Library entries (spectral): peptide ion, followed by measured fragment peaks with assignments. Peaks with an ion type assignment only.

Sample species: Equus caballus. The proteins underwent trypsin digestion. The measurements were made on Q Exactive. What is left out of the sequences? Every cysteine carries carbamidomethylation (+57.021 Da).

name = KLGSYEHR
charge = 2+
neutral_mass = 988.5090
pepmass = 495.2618
#M/Z INTENSITY Annotation
136.076 44 immonium Y
157.109 23 y1-H2O
158.092 59 y1-NH3
171.113 16 int LG
175.119 476 y1
214.191 39 a2
224.176 107 b2-H2O
225.160 48 b2-NH3
240.134 63 int LGS-H2O
242.187 59 b2
249.098 39 int EH-H2O
258.145 27 int LGS
267.109 33 int EH
293.113 16 int YE
294.167 42 y2-H2O
295.152 115 y2-NH3
312.178 506 y2
424.195 21 y3-NH3
441.221 52 y3
587.263 27 y4-NH3
604.285 89 y4
691.317 99 y5
730.328 67 y6-H2O
748.338 999 y6
843.412 48 y7-H2O
861.422 615 y7
//
Probability: 99%

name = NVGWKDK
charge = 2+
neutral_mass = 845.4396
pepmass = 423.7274
#M/Z INTENSITY Annotation
130.086 262 y1-NH3
147.113 205 y1
159.092 106 immonium W
186.124 999 a2
214.119 112 b2
216.113 88 int GW-CO
244.108 62 int GW
244.129 104 y2-H2O
262.140 152 y2
372.225 53 y3-H2O
390.236 148 y3
487.229 167 int GWKD
576.314 73 y4
633.336 458 y5
//
Probability: 99%

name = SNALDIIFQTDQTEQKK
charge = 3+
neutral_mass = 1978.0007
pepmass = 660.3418
#M/Z INTENSITY Annotation
130.087 117 y1-NH3
147.113 206 y1
174.088 94 a2
185.056 190 b2-NH3
202.082 999 b2
256.093 125 b3-NH3
273.120 408 b3
275.208 93 y2
300.155 324 int ALD
342.203 218 int LDI
403.266 45 y3
413.240 83 int ALDI
532.310 77 y4
761.417 78 y6
977.492 224 y8
1088.521 76 y9-NH3
1105.545 101 y9
1252.613 231 y10
//
Probability: 99%

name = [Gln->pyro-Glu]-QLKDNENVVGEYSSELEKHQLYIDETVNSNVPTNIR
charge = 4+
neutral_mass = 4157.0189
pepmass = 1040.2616
#M/Z INTENSITY Annotation
136.076 258 immonium Y
175.119 119 y1
186.124 25 int NV-CO
187.072 41 int GE
202.082 118 int NS
214.120 42 int NV
245.077 60 int DE
249.160 65 int LY-CO
277.155 26 int LY
288.203 49 y2
313.151 46 int PTN
402.249 34 y3
468.245 90 b4
503.293 56 y4
582.290 28 b5
582.336 36 y5-H2O
583.322 74 y5-NH3
600.347 999 y5
699.415 182 y6
711.331 55 b6
813.458 174 y7
825.373 80 b7
900.492 209 y8
907.419 51 b8-NH3
924.443 98 b8
997.508 92 y9-NH3
1006.482 50 b9-NH3
1014.534 351 y9
1023.516 79 b9
1113.602 85 y10
1209.569 59 b11
1214.646 46 y11
1458.718 74 y13
//
Probability: 99%

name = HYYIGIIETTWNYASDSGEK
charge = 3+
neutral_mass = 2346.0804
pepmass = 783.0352
#M/Z INTENSITY Annotation
130.086 102 y1-NH3
136.076 332 immonium Y
147.113 163 y1
159.092 999 immonium W
215.139 48 int IE-CO
243.134 168 int IE
250.119 90 int NY-CO
258.145 77 y2-H2O
260.140 106 int TW-CO
273.135 293 a2
274.104 54 int ASD
277.156 49 int YI
278.114 130 int NY
284.197 46 int IGI
288.134 86 int TW
301.130 607 b2
333.177 159 y3
402.199 51 y4-H2O
420.209 530 y4
446.182 266 b3-H2O
447.259 65 int YIGI
464.193 264 b3
535.236 171 y5
549.282 53 a4
577.276 163 b4
604.261 63 y6-H2O
622.268 401 y6
634.299 426 b5
693.306 503 y7
719.388 233 a6
747.383 847 b6
832.476 62 a7
856.370 329 y8
860.466 254 b7
953.386 98 y9-NH3
970.413 380 y9
989.510 127 b8
1072.552 73 b9-H2O
1139.465 58 y10-NH3
1156.484 148 y10
1173.593 50 b10-H2O
1257.537 47 y11
//
Probability: 99%